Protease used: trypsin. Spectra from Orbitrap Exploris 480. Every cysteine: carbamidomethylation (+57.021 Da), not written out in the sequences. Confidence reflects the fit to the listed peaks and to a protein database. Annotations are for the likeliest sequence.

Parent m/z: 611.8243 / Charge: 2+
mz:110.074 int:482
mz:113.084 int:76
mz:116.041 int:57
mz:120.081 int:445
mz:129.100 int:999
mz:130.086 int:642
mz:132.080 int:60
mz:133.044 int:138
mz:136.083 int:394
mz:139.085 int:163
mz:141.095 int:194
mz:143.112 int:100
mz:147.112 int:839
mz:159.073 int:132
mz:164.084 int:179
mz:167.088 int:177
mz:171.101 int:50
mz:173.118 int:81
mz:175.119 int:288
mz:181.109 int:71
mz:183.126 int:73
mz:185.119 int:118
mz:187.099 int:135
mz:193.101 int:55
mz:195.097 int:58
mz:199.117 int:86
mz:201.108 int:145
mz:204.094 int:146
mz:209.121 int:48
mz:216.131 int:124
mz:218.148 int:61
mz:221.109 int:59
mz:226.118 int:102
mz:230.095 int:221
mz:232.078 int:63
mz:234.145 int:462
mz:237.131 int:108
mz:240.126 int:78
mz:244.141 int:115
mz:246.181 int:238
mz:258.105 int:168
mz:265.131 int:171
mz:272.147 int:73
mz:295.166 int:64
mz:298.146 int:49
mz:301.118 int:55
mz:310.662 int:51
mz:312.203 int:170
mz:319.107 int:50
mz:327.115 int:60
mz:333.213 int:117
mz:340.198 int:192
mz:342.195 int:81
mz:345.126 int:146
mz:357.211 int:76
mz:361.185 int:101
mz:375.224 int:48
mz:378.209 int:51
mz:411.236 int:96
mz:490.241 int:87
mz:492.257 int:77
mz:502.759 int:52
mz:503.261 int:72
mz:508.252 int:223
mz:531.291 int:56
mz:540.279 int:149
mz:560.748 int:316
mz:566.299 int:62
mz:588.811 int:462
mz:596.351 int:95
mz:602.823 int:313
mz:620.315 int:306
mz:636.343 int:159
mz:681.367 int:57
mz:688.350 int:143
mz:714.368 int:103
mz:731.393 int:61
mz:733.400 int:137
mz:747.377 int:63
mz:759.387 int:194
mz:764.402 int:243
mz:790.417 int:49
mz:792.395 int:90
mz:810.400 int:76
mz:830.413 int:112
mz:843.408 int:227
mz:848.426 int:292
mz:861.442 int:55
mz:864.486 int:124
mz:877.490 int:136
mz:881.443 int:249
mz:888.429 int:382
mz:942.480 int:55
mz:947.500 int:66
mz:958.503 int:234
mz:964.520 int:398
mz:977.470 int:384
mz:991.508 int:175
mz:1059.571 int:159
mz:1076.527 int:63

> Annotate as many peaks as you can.
y1 147.112, y2 246.181, y3 375.224, y4 490.241, y6 731.393, y9 1059.571, b1 164.084, b2 265.131, b3 378.209, b4 492.257, b5 620.315, b5++ 310.662, b6 733.400, b7 848.426, b8 977.470, b9 1076.527, y1-NH3 130.086, y3-H2O 357.211, y6-NH3 714.368, b7-H2O 830.413, a2 237.131, prec-H2O++ 602.823, imm(H) 110.074

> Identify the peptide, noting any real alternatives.
(+26)-HTLNQIDEVK (highly likely)

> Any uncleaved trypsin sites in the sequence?
The peptide contains none.

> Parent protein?
Alpha-2-HS-glycoprotein (AHSG, P02765), residues 58 to 67.